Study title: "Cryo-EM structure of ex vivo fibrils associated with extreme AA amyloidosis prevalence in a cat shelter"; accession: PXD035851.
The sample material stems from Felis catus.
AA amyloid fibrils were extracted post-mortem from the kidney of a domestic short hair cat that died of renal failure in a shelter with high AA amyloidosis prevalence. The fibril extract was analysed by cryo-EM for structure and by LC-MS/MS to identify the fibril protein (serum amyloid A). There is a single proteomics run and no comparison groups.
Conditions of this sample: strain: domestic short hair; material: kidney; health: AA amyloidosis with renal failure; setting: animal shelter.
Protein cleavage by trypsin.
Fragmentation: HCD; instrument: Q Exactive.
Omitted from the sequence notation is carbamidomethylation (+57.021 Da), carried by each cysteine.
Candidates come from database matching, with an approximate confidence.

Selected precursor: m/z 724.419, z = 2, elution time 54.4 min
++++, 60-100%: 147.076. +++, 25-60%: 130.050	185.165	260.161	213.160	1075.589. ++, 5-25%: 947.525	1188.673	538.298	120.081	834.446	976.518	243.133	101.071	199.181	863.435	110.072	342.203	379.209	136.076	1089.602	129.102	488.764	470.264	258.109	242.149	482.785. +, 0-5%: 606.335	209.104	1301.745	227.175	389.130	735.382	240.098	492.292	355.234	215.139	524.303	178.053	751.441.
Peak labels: 147.076 [y1 +Q], 260.161 [y2 +L], 751.441 [y6], 213.160 [b2 +VL], 342.203 [b3 +E], 470.264 [b4 +Q], 834.446 [b7 +VQH], 947.525 [b8 +I], 1075.589 [b9 +Q], 538.298 [b9^2], 1188.673 [b10 +L], 130.050 [y1-NH3], 242.149 [y2-H2O], 243.133 [y2-NH3], 355.234 [y3-H2O], 1089.602 [y9-NH3], 185.165 [a2], 199.181 [LL-CO internal], 227.175 [LL internal], 240.098 [EQ-H2O internal], 258.109 [EQ internal], 379.209 [QHI internal], 492.292 [HIQL internal], 101.071 [immonium Q], 110.072 [immonium H]
Best candidate: VLEQVQHIQLLQ
How sure: secure, 99%
Mods: none
Molecular formula: C65H110N18O19
Explained intensity: 84%
Bonds covered: 9 of 11
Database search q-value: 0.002
Protein match: Fibrinogen alpha chain (FGA, A0ABI7Z0H7)
Residues: 145-156
Measured neutral mass: 1446.823 Da
Cleavage: one end was not made by the enzyme